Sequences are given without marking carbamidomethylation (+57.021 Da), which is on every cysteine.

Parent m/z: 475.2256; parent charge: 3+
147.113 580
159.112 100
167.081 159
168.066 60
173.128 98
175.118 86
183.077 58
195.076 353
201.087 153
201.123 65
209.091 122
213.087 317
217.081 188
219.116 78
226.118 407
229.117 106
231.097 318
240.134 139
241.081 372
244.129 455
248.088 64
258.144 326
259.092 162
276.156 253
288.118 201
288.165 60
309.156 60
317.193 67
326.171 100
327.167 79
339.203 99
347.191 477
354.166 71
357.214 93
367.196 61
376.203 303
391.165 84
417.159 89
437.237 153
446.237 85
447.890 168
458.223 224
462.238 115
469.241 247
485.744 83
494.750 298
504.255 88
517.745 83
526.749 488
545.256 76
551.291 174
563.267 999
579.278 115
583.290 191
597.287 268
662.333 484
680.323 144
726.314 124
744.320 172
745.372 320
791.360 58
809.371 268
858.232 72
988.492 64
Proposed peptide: EEIDKM(ox)VSEAEK (0.99)
Modified residues: oxidation on M6 | Elemental formula: C58H98N14O25S | Observed mass: 1422.655 Da | Order not fixed by the main ion series: S8-E9
Assigned peaks:
147.113 580 y1
159.112 100 ?
167.081 159 ?
168.066 60 ?
173.128 98 ?
175.118 86 ?
183.077 58 int EA-H2O
195.076 353 ?
201.087 153 int EA
201.123 65 int ID-CO
209.091 122 ?
213.087 317 ?
217.081 188 int SE
219.116 78 ?
226.118 407 ?
229.117 106 int ID
231.097 318 a2
240.134 139 ?
241.081 372 b2-H2O
244.129 455 int DK
248.088 64 ?
258.144 326 y2-H2O
259.092 162 b2
276.156 253 y2
288.118 201 int SEA
288.165 60 ?
309.156 60 ?
317.193 67 ?
326.171 100 ?
327.167 79 ?
339.203 99 ?
347.191 477 y3
354.166 71 b3-H2O
357.214 93 int IDK
367.196 61 ?
376.203 303 ?
391.165 84 int DKM(ox)
417.159 89 int SEAE
437.237 153 y8-CH4SO²⁺
446.237 85 ?
447.890 168 ?
458.223 224 y4-H2O
462.238 115 int KM(ox)VS
469.241 247 y8²⁺
485.744 83 ?
494.750 298 y9-CH4SO²⁺
504.255 88 int IDKM(ox)
517.745 83 y9-H2O²⁺
526.749 488 y9²⁺
545.256 76 y5-H2O
551.291 174 y10-CH4SO²⁺
563.267 999 y5
579.278 115 ?
583.290 191 y10²⁺
597.287 268 b5-H2O
662.333 484 y6
680.323 144 ?
726.314 124 ?
744.320 172 b6-H2O
745.372 320 y7-CH4SO
791.360 58 y7-H2O
809.371 268 y7
858.232 72 ?
988.492 64 y9-CH4SO

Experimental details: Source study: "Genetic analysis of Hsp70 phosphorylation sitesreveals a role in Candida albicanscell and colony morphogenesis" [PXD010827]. Taxonomy: Candida albicans. Conditions of this sample: strain: KC807; material: cells; genotype: heptahistidine-tagged SSA1; time: 3 h; extract: His-tag pulldown of Ssa1, gel band 70-85 kDa, trypsin digest. Acquisition instrument: Q Exactive.